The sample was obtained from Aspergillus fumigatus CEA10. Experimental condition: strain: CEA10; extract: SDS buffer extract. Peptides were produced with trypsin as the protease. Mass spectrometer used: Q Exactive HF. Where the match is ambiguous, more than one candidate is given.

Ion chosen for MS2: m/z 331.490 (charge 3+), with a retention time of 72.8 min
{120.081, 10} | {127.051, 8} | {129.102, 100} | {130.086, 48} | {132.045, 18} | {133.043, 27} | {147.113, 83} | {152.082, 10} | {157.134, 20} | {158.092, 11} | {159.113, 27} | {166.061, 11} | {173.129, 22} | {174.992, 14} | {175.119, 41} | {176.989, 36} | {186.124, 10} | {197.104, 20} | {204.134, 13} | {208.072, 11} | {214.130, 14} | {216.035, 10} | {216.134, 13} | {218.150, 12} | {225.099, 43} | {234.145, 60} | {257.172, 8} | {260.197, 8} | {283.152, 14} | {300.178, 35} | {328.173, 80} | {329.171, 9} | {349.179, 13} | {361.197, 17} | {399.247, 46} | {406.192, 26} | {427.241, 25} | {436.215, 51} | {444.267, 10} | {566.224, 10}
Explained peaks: 147.113 y1 +K; 234.145 y2 +S; 406.192 y4 +GD; 566.224 y5 +C[+57.0215]; 214.130 b2 +RG; 328.173 b3 +N; 427.241 b4 +V; 129.102 y1-H2O; 130.086 y1-NH3; 216.134 y2-H2O; 197.104 b2-NH3; 300.178 a3; 399.247 a4; 133.043 immonium C(cam)
Possible identities:
- RGNVC[+57.0215]GDSK (confidence 99%)
Modified residues: carbamidomethylation on C5 | Theoretical neutral mass: 991.4505 Da | Share of listed intensity explained: 56% | Bond coverage: 6 of 8 | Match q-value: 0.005